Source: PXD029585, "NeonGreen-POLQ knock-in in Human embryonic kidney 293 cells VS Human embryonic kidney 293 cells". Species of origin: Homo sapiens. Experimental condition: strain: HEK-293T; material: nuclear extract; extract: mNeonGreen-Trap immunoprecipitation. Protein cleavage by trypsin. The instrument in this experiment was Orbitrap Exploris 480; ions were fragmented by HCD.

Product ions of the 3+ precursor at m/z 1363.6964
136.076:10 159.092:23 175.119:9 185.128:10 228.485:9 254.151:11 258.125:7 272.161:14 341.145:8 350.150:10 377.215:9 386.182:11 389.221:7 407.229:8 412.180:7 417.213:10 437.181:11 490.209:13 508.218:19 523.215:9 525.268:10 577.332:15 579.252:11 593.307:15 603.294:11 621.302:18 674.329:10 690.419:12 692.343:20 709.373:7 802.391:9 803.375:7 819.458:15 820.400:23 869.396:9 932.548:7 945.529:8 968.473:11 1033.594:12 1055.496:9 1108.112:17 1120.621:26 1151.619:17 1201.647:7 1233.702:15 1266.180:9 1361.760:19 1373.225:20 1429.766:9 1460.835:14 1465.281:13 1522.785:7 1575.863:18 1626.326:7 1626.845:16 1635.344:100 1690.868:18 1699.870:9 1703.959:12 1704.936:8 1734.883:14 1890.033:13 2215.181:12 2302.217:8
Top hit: LASYWAQPQDALSQEVSPEVWKDVQLSTIELSITTR
Match probability: 0.99
Runners-up: none
Modified residues: none
Explained intensity: 84%
Cleavages seen: 25 of 35
Species: Homo sapiens
Observed mass: 4088.067 Da
Peak labels:
y_1 +R: 175.119
y_3 +TT: 377.215
y_5 +SI: 577.332
y_6 +L: 690.419
y_7 +E: 819.458
y_8 +I: 932.548
y_9 +T: 1033.594
y_10 +S: 1120.621
y_11 +L: 1233.702
y_12 +Q: 1361.760
y_13 +V: 1460.835
y_14 +D: 1575.863
y_15 +K: 1703.959
y_16 +W: 1890.033
y_16++: 945.529
y_19 +PEV: 2215.181
y_19++: 1108.112
y_20 +S: 2302.217
y_20++: 1151.619
y_24++: 1373.225
y_25++ +L: 1429.766
y_26++ +A: 1465.281
y_27++ +D: 1522.785
y_29++ +PQ: 1635.344
y_31++ +AQ: 1734.883
b_2 +LA: 185.128
b_3 +S: 272.161
b_5 +YW: 621.302
b_6 +A: 692.343
b_7 +Q: 820.400
y_29-H2O++: 1626.326
y_30-NH3++: 1690.868
b_3-H2O: 254.151
b_4-H2O: 417.213
b_5-H2O: 603.294
b_6-H2O: 674.329
b_7-H2O: 802.391
b_7-NH3: 803.375
a_5: 593.307
WA internal: 258.125
PQD internal: 341.145
YW internal: 350.150
WAQ internal: 386.182
PQDA internal: 412.180
SYW internal: 437.181
ASYW internal: 508.218
PQDAL internal: 525.268
Y immonium: 136.076
W immonium: 159.092